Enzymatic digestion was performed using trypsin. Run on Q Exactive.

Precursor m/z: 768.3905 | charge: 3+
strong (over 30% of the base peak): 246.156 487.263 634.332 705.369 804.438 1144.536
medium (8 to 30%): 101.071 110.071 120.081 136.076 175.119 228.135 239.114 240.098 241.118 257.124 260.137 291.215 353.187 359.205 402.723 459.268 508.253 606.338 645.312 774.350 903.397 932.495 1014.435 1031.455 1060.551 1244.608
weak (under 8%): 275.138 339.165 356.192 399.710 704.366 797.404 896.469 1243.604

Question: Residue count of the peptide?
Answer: A total of 18 residues.

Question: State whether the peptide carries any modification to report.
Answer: Yes, the peptide bears an iTRAQ 4-plex tag on the N-terminus.

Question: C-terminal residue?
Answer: Residue: arginine (R).

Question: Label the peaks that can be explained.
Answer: 175.119 (y1), 246.156 (y2), 508.253 (y4), 645.312 (y5), 774.350 (y6), 903.397 (y7), 1031.455 (y8), 1144.536 (y9), 1243.604 (y10), 260.137 (b1), 359.205 (b2), 487.263 (b3), 634.332 (b4), 705.369 (b5), 804.438 (b6), 932.495 (b7), 1060.551 (b8), 1014.435 (y8-NH3), 459.268 (a3), 606.338 (a4), 228.135 (internal VQ), 257.124 (internal QQ), 356.192 (internal VQQ), 101.071 (imm(Q)), 110.071 (imm(H)), 120.081 (imm(F)), 1244.608 (y10 isotope)

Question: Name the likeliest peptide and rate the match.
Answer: [+144.1021]-DVQFAVQQVLQEEHFDAR, probability 0.99